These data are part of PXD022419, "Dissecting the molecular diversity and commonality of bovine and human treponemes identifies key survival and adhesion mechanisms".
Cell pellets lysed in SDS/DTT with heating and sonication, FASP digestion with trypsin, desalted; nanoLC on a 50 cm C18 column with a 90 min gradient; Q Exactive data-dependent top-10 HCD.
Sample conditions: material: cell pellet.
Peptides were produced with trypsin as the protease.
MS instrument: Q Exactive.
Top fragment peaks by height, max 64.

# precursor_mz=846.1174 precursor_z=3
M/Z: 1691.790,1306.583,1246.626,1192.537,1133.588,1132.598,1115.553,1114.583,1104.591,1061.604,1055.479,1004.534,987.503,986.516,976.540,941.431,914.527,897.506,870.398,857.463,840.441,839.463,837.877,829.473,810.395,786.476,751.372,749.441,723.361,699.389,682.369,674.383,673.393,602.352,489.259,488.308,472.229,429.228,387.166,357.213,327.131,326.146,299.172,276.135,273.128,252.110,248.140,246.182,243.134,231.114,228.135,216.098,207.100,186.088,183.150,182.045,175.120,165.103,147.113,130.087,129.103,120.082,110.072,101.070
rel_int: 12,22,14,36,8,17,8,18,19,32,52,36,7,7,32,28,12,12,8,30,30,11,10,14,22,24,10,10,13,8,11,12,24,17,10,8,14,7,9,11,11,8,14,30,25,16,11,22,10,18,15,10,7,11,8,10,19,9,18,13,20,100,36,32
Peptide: QFGRPISAFQNTQFQLANLEVK
Conf.: almost certain, 99%
Formula: C115H178N32O33; Mass error: +2.7 ppm; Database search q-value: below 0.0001; Protein: Cyclohex-1-ene-1-carbonyl-CoA dehydrogenase (bcd, A0A0B7GY05); Protein positions: 272-293; Observed mass: 2535.330 Da; Residues whose order the peaks leave open: Q1-F2, G3-R4, P5-I6, S7-A8, T12-Q13, L19-E20
Peak assignments: y1 = 147.113; y2 = 246.182; y4 = 488.308; y5 = 602.352; y6 = 673.393; y7 = 786.476; y8 = 914.527; y9 = 1061.604; y14(2+) = 840.441; b2 = 276.135; b4 = 489.259; b6 = 699.389; b8 = 857.463; b8(2+) = 429.228; b9 = 1004.534; b10 = 1132.598; b11 = 1246.626; y1-H2O = 129.103; y1-NH3 = 130.087; y3-H2O = 357.213; y8-NH3 = 897.506; b4-NH3 = 472.229; b6-NH3 = 682.369; b8-H2O = 839.463; b9-H2O = 986.516; b9-NH3 = 987.503; b10-H2O = 1114.583; b10-NH3 = 1115.553; a1 = 101.070; a2 = 248.140; a8 = 829.473; a9 = 976.540; a10 = 1104.591; AN internal = 186.088; NT internal = 216.098; NL internal = 228.135; LE internal = 243.134; LAN internal = 299.172; Imm-F = 120.082